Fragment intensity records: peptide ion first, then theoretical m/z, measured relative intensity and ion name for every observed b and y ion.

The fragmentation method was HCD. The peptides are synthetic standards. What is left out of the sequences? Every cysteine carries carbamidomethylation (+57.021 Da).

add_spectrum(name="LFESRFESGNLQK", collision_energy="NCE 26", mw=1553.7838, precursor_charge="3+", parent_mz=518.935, peaks={147.113: (3, "y1"), 261.160: (12, "b2"), 275.171: (1, "y2"), 317.171: (1, "b5++"), 388.255: (1, "y3"), 390.202: (1, "b3"), 455.227: (1, "b7++"), 539.786: (1, "y9++"), 559.320: (1, "y5"), 583.302: (18, "y10++"), 633.336: (1, "b5"), 646.352: (3, "y6"), 647.823: (100, "y11++"), 704.846: (1, "b12++"), 721.357: (57, "y12++"), 775.394: (1, "y7"), 922.463: (1, "y8"), 1167.543: (1, "b10")})

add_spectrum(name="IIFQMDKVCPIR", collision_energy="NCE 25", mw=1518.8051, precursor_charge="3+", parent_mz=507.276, peaks={175.119: (6, "y1"), 227.175: (18, "b2"), 288.203: (1, "y2"), 374.244: (1, "b3"), 385.256: (4, "y3"), 444.242: (1, "y7++"), 509.762: (11, "y8++"), 545.286: (4, "y4"), 573.792: (10, "y9++"), 644.355: (3, "y5"), 647.326: (100, "y10++"), 703.868: (17, "y11++"), 748.370: (1, "b6"), 772.450: (2, "y6"), 887.477: (2, "y7"), 1018.517: (3, "y8")})

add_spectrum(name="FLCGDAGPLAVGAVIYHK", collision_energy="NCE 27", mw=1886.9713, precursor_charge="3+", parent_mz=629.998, peaks={147.113: (6, "y1"), 261.160: (32, "b2"), 284.172: (11, "y2"), 394.227: (6, "y7++"), 421.190: (14, "b3"), 443.761: (18, "y8++"), 447.235: (11, "y3"), 479.279: (7, "y9++"), 560.319: (12, "y4"), 584.348: (9, "y11++"), 612.859: (13, "y12++"), 648.377: (15, "y13++"), 659.388: (13, "y5"), 705.891: (12, "y14++"), 721.297: (23, "b7"), 730.425: (14, "y6"), 734.401: (35, "y15++"), 787.446: (75, "y7"), 814.417: (100, "y16++"), 818.350: (4, "b8"), 870.959: (8, "y17++"), 886.515: (27, "y8"), 931.434: (9, "b9"), 957.552: (21, "y9"), 1002.471: (17, "b10"), 1167.688: (9, "y11"), 1224.710: (10, "y12")})

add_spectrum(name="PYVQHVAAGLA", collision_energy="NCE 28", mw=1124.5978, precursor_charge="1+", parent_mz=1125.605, peaks={261.123: (5, "b2"), 360.192: (6, "b3"), 488.250: (12, "b4"), 625.309: (70, "b5"), 638.362: (31, "y7"), 724.378: (100, "b6"), 766.421: (9, "y8"), 795.415: (58, "b7"), 865.489: (8, "y9"), 866.452: (61, "b8"), 923.473: (34, "b9"), 1036.557: (63, "b10")})

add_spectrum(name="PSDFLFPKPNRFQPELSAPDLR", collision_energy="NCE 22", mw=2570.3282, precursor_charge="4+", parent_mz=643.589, peaks={175.119: (2, "y1"), 250.645: (20, "y4++"), 286.164: (7, "y5++"), 288.203: (20, "y2"), 329.680: (3, "y6++"), 386.222: (10, "y7++"), 466.747: (24, "b8++"), 499.269: (31, "y9++"), 500.283: (75, "y4"), 515.274: (2, "b9++"), 525.609: (7, "b13+++"), 547.290: (22, "y14+++"), 571.320: (21, "y5"), 600.974: (12, "b15+++"), 622.339: (4, "y16+++"), 638.668: (9, "b16+++"), 658.352: (62, "y6"), 667.679: (7, "b17+++"), 723.880: (6, "b12++"), 771.436: (30, "y7"), 771.905: (4, "y13++"), 787.909: (86, "b13++"), 804.393: (13, "b7"), 820.431: (100, "y14++"), 836.436: (4, "b14++"), 900.957: (58, "b15++"), 932.488: (20, "b8"), 957.499: (16, "b16++"), 997.531: (7, "y9"), 1001.015: (6, "b17++"), 1029.540: (4, "b9"), 1036.534: (8, "b18++")})

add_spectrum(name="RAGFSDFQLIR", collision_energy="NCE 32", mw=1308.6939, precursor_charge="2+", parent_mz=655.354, peaks={175.119: (80, "y1"), 228.146: (4, "b2"), 285.167: (2, "b3"), 288.203: (5, "y2"), 391.185: (8, "b7++"), 401.287: (3, "y3"), 432.235: (3, "b4"), 455.214: (10, "b8++"), 511.756: (4, "b9++"), 519.267: (4, "b5"), 529.346: (3, "y4"), 568.298: (1, "b10++"), 634.294: (100, "b6"), 676.414: (93, "y5"), 781.363: (11, "b7"), 791.441: (4, "y6"), 878.473: (7, "y7"), 909.421: (29, "b8"), 1022.505: (23, "b9"), 1025.542: (3, "y8"), 1082.563: (13, "y9"), 1135.589: (19, "b10"), 1153.600: (22, "y10")})

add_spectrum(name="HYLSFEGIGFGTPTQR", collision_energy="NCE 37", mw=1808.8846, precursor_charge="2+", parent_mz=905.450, peaks={175.119: (31, "y1"), 301.130: (100, "b2"), 303.178: (4, "y2"), 414.214: (7, "b3"), 501.278: (16, "y4"), 602.326: (5, "y5"), 659.347: (8, "y6"), 806.416: (10, "y7"), 863.437: (25, "y8"), 976.521: (5, "y9"), 1033.542: (32, "y10"), 1162.585: (16, "y11"), 1309.654: (12, "y12"), 1396.686: (19, "y13"), 1509.770: (28, "y14"), 1672.833: (6, "y15")})

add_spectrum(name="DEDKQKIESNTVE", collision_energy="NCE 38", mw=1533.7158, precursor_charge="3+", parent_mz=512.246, peaks={148.060: (100, "y1"), 245.077: (25, "b2"), 247.129: (5, "y2"), 360.104: (8, "b3"), 372.680: (1, "b6++"), 429.222: (2, "b7++"), 462.219: (1, "y4"), 488.199: (6, "b4"), 493.743: (3, "b8++"), 537.259: (4, "b9++"), 594.281: (6, "b10++"), 616.257: (12, "b5"), 644.804: (1, "b11++"), 744.352: (4, "b6"), 857.436: (3, "b7"), 986.479: (3, "b8"), 1073.511: (1, "b9"), 1187.554: (1, "b10")})

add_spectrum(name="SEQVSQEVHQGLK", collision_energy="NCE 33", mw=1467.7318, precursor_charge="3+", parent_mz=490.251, peaks={147.113: (35, "y1"), 159.113: (6, "y3++"), 217.082: (66, "b2"), 260.197: (4, "y2"), 291.672: (5, "y5++"), 317.218: (17, "y3"), 341.206: (8, "y6++"), 345.140: (38, "b3"), 405.727: (5, "y7++"), 444.209: (10, "b4"), 445.277: (18, "y4"), 469.756: (13, "y8++"), 513.272: (100, "y9++"), 562.807: (43, "y10++"), 582.336: (44, "y5"), 626.836: (19, "y11++"), 681.404: (25, "y6"), 810.447: (35, "y7"), 938.505: (7, "y8"), 1025.537: (34, "y9"), 1124.606: (3, "y10")})

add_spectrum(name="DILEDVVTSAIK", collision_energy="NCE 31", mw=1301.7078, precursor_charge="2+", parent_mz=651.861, peaks={147.113: (9, "y1"), 229.118: (100, "b2"), 260.197: (7, "y2"), 331.234: (6, "y3"), 342.202: (25, "b3"), 418.266: (17, "y4"), 471.245: (6, "b4"), 519.314: (34, "y5"), 537.806: (5, "y10++"), 586.272: (5, "b5"), 618.382: (42, "y6"), 685.340: (4, "b6"), 717.451: (26, "y7"), 784.409: (2, "b7"), 832.477: (96, "y8"), 961.520: (100, "y9"), 1074.604: (75, "y10")})

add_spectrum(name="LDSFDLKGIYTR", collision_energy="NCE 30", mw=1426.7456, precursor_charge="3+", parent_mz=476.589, peaks={175.119: (7, "y1"), 229.118: (23, "b2"), 276.167: (4, "y2"), 316.150: (2, "b3"), 369.219: (10, "y6++"), 425.761: (15, "y7++"), 439.230: (16, "y3"), 463.219: (1, "b4"), 483.274: (17, "y8++"), 552.314: (6, "y4"), 556.809: (20, "y9++"), 578.246: (5, "b5"), 600.325: (71, "y10++"), 609.336: (95, "y5"), 657.838: (100, "y11++"), 737.430: (39, "y6"), 850.515: (17, "y7"), 876.446: (1, "b8"), 965.541: (18, "y8"), 1112.610: (1, "y9")})